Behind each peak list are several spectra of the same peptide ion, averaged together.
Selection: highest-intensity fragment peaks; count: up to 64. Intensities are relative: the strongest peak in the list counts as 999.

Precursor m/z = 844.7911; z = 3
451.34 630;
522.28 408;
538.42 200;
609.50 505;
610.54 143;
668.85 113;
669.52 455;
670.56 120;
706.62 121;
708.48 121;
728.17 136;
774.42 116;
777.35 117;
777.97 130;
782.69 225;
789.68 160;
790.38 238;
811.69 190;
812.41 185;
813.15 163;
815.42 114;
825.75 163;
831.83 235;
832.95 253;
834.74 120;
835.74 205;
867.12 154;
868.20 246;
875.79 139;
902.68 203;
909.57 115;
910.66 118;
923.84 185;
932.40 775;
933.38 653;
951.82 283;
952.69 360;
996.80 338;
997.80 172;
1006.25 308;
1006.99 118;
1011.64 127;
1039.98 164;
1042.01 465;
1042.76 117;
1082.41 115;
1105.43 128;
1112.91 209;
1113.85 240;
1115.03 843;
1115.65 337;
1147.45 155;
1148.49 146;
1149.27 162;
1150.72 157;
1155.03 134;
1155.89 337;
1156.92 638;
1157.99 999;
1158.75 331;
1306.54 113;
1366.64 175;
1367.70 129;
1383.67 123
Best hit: [iTRAQ8plex]-ELLNSC[Carbamidomethyl]GDLSQTQIFAK[iTRAQ8plex] 0.90
Formula: C96[13C]14H182N28[15N]2O35S
Calculated mass: 2531.3515 Da
Share of listed intensity explained: 25%
Cleavages seen: 9 of 16
Peaks accounted for:
451.34	y1 +K[iTRAQ8plex]
522.28	y2 +A
669.52	y3 +F
782.69	y4 +I
910.66	y5 +Q
1011.64	y6 +T
728.17	y10++
774.42	b4
1306.54	b9
932.40	b14++
1006.25	b15++ +F
1042.01	b16++ +A
867.12	b13-H2O++

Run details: The biological material was derived from Arabidopsis thaliana. Peptides were fragmented with CID. Expect fragment mass errors of up to 0.5 m/z.